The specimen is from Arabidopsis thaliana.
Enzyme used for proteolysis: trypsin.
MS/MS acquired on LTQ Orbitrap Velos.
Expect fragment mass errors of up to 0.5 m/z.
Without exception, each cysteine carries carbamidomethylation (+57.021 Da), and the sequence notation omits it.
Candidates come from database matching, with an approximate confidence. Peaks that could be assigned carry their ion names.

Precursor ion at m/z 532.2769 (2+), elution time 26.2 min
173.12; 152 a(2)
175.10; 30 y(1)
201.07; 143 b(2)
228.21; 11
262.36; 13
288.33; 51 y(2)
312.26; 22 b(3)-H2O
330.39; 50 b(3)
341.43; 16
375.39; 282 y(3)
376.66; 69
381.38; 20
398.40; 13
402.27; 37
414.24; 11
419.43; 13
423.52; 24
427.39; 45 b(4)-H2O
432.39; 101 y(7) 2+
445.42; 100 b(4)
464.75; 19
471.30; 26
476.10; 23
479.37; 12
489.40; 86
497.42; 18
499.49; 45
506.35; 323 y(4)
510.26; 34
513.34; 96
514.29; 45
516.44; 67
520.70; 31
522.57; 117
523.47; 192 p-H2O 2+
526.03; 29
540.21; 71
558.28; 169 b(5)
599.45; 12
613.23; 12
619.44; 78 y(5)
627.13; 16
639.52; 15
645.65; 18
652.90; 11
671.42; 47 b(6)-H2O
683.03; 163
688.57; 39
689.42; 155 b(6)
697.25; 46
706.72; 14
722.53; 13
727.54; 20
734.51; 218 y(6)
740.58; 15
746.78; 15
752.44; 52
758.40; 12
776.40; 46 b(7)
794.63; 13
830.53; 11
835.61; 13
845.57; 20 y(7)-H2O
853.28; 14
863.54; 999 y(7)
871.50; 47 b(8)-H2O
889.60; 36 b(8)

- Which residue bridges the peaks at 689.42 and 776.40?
  The spacing comes out at 86.98. That corresponds to serine (S), residue mass 87.03.

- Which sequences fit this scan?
  #1 SIEDLMSIR | 99%

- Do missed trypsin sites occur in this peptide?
  No site was missed.

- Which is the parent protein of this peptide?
  Rab-GAP TBC domain-containing protein (AXX17_At3g49570, A0A178V6P5), residues 148 to 156; number of other genes with the same peptide: 6.

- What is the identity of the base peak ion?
  The annotation at m/z 863.54 is y(7), which stands for the last 7 residues (EDLMSIR), charge 1+.

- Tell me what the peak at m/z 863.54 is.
  Peak at m/z 863.54, assigned y(7): the last 7 residues (EDLMSIR), charge 1+.